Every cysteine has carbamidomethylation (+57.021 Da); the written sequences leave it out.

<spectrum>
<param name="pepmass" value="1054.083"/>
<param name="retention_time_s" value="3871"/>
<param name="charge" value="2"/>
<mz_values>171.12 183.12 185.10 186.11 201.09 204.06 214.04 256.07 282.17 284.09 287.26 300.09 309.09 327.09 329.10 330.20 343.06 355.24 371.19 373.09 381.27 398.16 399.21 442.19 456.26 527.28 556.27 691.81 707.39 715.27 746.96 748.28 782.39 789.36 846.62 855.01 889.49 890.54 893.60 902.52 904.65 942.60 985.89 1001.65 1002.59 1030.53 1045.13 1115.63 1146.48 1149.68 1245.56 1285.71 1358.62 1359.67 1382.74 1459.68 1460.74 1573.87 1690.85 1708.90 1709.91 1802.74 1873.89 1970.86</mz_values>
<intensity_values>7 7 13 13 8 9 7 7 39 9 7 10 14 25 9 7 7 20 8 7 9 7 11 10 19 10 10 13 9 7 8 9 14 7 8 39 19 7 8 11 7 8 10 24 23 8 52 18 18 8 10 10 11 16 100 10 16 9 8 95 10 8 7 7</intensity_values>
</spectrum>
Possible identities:
1) ISVVPTQPGLLLSSSGDGTLR[+10.0083]	99%
Chemical formula: C85[13C]6H157N21[15N]4O31; Theoretical neutral mass: 2106.1560 Da; Intensity explained: 54%; Species: Homo sapiens; Observed mass: 2106.151 Da; Residues whose order the peaks leave open: I1-S2, P5-Q7, G9-L10, S15-D17, G18-L20
Ions assigned: {"y14": 1382.74, "y17": 1708.90, "precursor-H2O 2+": 1045.13, "b3-H2O": 282.17, "y17 2+": 855.01, "y9": 889.49, "y4": 456.26, "y11": 1115.63, "y1": 185.10, "y14 2+": 691.81, "y3 or b4": 399.21, "y13": 1285.71, "y17 13C": 1709.91, "b3": 300.09, "b4-H2O or y3-H2O": 381.27, "b7-H2O": 707.39, "a4": 371.19, "y15-H2O 2+": 746.96, "b2": 201.09, "b2-H2O": 183.12, "y9 13C": 890.54, "y18 2+": 904.65, "y7": 715.27}

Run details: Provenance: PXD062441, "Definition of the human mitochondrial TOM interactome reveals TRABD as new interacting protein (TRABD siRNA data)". Source organism: Homo sapiens. The digesting enzyme was trypsin. Instrument: Orbitrap Ascend; fragmentation: HCD. MS2 resolution: low (0.5 m/z tolerance).